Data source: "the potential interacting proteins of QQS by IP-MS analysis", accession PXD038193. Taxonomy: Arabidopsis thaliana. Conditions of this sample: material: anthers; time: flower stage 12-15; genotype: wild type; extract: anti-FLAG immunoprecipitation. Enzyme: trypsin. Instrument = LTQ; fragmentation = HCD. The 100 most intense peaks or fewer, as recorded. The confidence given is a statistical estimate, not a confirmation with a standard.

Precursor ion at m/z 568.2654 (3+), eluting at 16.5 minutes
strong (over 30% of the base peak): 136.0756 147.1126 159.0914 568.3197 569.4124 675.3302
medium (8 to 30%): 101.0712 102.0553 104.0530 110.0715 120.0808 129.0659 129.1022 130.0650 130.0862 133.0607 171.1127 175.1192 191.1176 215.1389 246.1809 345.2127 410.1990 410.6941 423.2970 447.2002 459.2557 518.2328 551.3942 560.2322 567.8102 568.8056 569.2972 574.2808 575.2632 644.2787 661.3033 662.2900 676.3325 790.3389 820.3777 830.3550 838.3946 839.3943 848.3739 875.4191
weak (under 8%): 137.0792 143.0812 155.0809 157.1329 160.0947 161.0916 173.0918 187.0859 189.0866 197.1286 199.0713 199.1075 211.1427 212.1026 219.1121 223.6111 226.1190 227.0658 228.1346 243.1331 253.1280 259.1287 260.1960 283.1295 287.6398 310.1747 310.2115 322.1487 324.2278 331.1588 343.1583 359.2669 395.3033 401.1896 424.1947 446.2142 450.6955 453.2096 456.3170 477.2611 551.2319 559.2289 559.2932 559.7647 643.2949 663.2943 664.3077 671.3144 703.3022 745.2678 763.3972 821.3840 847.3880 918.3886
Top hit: QPTHAGSWYTDNPTK [secure, 99%]
Formula: C75H107N21O25; Calculated monoisotopic mass: 1701.7747 Da; Matched intensity: 49%; Cleavages seen: 7 of 14; Observed mass: 1701.774 Da
Peak labels:
* 101.0712 = a1
* 110.0715 = imm(H)
* 129.0659 = internal AG
* 129.1022 = y1-H2O
* 130.0862 = y1-NH3
* 136.0756 = imm(Y)
* 137.0792 = imm(Y) isotope
* 147.1126 = y1
* 159.0914 = imm(W)
* 160.0947 = imm(W) isotope
* 171.1127 = internal PT-CO
* 199.1075 = internal PT
* 212.1026 = internal NP
* 223.6111 = b4-H2O^2+
* 226.1190 = b2
* 259.1287 = b5-H2O^2+
* 331.1588 = b7-H2O^2+
* 345.2127 = y3
* 410.6941 = y7-H2O^2+
* 424.1947 = b8-H2O^2+
* 446.2142 = b4-H2O
* 447.2002 = b4-NH3
* 459.2557 = y4
* 518.2328 = b5-NH3
* 574.2808 = y5
* 661.3033 = b7-H2O
* 662.2900 = b7-NH3
* 663.2943 = b7-NH3 isotope
* 675.3302 = y6
* 676.3325 = y6 isotope
* 820.3777 = y7-H2O
* 821.3840 = y7-H2O isotope
* 838.3946 = y7
* 839.3943 = y7 isotope
* 847.3880 = b8-H2O
* 848.3739 = b8-NH3
Likely interfering peptide: AFQSSYYDR, charge 2, m/z 568.75; its peaks: y1 175.1192, b2 219.1121, y3 453.2096, y5 703.3022, y6 790.3389, y7 918.3886